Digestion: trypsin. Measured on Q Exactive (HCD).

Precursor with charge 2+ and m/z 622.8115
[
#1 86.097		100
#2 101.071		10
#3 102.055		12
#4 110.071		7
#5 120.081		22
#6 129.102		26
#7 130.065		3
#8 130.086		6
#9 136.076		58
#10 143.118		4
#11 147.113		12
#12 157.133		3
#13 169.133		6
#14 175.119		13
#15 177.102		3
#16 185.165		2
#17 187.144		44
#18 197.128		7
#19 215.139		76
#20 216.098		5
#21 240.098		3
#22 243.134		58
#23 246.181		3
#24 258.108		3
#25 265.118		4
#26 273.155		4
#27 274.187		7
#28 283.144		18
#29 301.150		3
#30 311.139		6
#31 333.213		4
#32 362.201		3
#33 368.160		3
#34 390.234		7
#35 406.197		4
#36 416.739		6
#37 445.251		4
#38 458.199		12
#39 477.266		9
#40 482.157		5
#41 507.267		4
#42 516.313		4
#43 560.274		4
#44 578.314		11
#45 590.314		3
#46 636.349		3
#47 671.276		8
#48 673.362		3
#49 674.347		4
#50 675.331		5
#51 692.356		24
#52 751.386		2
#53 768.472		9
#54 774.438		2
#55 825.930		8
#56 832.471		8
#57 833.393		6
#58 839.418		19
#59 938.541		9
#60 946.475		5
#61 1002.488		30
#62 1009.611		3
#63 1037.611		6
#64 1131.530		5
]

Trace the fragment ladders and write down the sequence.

The neutral mass of the precursor (m/z 622.8115, 2+) is 1243.608 Da.

From a start of water plus a proton (19.018), the y ions read from the C-terminal end:
y1 147.113: +128.095 = K
y2 246.181: +99.068 = V
y3 333.213: +87.032 = S
y4 390.234: +57.021 = G
y5 477.266: +87.032 = S
y6 578.314: +101.048 = T
y7 692.356: +114.042 = N
y8 839.418: +147.062 = F
y9 1002.488: +163.070 = Y
y10 1131.530: +129.042 = E
Beyond the last y ion, up to the whole peptide (MH+): 113.09 = L/I

In the b series, reading runs from the N-terminus and begins at a proton (1.007):
b2 243.134: +242.127 = a gap (could be E + L/I, or K + N, in either order)
b3 406.197: +163.063 = Y

The matching sequence is LEYFNTSGSVK, which has a calculated mass of 1243.608 Da. These steps cannot tell L from I.

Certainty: secure, 99%
Peak annotations:
y1 147.11
y2 246.18
y3 333.21
y4 390.23
y5 477.27
y6 578.31
y7 692.36
y8 839.42
y9 1002.49
y10 1131.53
b2 243.13
b3 406.20
y1-H2O 129.10
y1-NH3 130.09
y7-H2O 674.35
y7-NH3 675.33
a2 215.14
int. NT 216.10
int. YF-CO 283.14
int. YF 311.14
imm(L/I) 86.10
imm(E) 102.06
imm(F) 120.08
imm(Y) 136.08